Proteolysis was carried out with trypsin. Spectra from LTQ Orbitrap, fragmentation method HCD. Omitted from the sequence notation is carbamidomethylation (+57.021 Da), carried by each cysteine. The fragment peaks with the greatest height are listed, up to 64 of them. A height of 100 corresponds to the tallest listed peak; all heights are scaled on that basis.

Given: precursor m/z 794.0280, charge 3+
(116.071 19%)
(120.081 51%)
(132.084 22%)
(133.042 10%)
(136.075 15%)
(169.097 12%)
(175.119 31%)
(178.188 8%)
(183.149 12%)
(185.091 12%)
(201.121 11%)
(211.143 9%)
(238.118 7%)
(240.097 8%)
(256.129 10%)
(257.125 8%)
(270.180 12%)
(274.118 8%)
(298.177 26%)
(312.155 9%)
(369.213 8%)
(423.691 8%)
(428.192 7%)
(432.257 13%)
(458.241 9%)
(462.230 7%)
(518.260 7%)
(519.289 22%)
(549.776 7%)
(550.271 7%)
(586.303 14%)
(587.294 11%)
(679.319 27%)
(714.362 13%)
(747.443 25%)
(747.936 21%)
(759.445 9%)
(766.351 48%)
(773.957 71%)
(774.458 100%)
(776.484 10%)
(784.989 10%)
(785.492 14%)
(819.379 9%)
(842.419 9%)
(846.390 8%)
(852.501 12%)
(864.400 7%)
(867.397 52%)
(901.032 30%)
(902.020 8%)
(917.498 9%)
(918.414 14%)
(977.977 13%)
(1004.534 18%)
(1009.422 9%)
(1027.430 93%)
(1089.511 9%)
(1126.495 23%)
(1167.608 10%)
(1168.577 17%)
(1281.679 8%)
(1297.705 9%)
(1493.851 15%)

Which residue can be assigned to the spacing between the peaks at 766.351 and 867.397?
A difference of 101.046 is observed; it matches threonine (T), residue mass 101.048.

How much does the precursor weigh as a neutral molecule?
2379.062 Da; that is (m/z − 1.00728) times 3.

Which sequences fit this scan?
{"GPTYVNMTVGSFVCTSCSGSLR": "almost certain, 99%"}

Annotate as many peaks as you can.
120.081,immonium F
133.042,immonium C(cam)
136.075,immonium Y
175.119,y1
238.118,b3-H2O
256.129,b3
432.257,y4
518.260,b5
519.289,y5
679.319,y6
766.351,y7
846.390,b8-H2O
864.400,b8
867.397,y8
1009.422,y9-H2O
1027.430,y9
1089.511,b11-H2O
1126.495,y10

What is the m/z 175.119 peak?
The signal at m/z 175.119 corresponds to y1, namely the last residue (R), charge 1+.

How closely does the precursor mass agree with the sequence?
The m/z calculates to 794.0292, so the error is -1.5 ppm.

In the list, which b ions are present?
b3, b5 and b8.